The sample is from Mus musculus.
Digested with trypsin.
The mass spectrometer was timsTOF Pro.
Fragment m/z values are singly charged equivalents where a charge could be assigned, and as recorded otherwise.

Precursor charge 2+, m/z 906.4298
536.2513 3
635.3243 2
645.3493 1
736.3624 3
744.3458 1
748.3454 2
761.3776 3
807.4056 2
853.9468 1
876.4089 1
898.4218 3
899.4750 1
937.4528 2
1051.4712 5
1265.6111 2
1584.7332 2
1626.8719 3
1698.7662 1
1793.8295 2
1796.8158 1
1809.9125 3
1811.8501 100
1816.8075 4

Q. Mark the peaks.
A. y4 536.2513, y5 635.3243, y6 736.3624, b6-NH3 744.3458, b6 761.3776, y7 807.4056, b7 876.4089, y9 1051.4712, y10 1265.6111, y13 1584.7332, y14 1698.7662, parent 1811.8501

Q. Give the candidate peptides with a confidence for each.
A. LNDGFK(+86.04)DEATVTEMR
Conf.: probable, 90%

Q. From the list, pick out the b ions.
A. b6 and b7.